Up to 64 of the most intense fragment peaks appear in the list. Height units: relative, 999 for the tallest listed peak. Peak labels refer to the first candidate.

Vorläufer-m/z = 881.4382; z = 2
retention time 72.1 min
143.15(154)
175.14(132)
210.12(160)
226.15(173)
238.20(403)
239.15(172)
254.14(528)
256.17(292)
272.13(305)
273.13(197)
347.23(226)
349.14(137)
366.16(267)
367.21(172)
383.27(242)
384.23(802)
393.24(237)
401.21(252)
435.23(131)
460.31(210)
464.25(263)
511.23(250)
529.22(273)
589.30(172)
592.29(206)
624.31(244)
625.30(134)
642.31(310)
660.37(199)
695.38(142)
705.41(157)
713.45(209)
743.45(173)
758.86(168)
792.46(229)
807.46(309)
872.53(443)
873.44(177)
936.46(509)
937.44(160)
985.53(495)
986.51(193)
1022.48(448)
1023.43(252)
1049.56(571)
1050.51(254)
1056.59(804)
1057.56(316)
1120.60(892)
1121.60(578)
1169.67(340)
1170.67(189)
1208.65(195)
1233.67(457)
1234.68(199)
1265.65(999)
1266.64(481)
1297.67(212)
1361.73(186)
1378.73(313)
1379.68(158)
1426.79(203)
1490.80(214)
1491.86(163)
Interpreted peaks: 175.14 [y1 +R] | 347.23 [y3 +TA] | 460.31 [y4 +L] | 589.30 [y5 +E] | 660.37 [y6 +A] | 807.46 [y7 +M[+15.9949]] | 936.46 [y8 +E] | 1049.56 [y9 +L] | 1120.60 [y10 +A] | 1233.67 [y11 +L] | 1361.73 [y12 +Q] | 1490.80 [y13 +E] | 272.13 [b2 +[+42.0106]-TQ] | 401.21 [b3 +E] | 529.22 [b4 +Q] | 642.31 [b5 +L] | 713.45 [b6 +A] | 254.14 [b2-18] | 383.27 [b3-18] | 384.23 [b3-17] | 511.23 [b4-18] | 624.31 [b5-18] | 695.38 [b6-18] | 872.53 [parent-18(2+)] | 1050.51 [y9 isotope] | 1121.60 [y10 isotope] | 1234.68 [y11 isotope] | 1491.86 [y13 isotope]
Sequences that fit:
- [+42.0106]-TQEQLALEM[+15.9949]AELTAR (60%)

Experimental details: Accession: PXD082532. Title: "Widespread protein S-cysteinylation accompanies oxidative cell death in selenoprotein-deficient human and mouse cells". Species in the dataset: Homo sapiens and Mus musculus. The study asks whether disrupting selenocysteine metabolism upstream of GPX4 drives oxidative cell death, measuring protein S-cysteinylation. PSTK-knockout human HT-1080 cells and Txnrd1-knockout mouse Pfa1 cells were treated with or without buthionine sulfoximine to deplete glutathione, in the presence of liproxstatin-1, and cysteinylated, NEM-capped and unmodified cysteines were quantified in the same run. The sample: extract: in-gel tryptic digest. The protein sample was treated with trypsin for digestion. Note that the data were acquired on Orbitrap Fusion Lumos with HCD fragmentation. Fragments were measured at unit resolution, so match them within 0.5 m/z.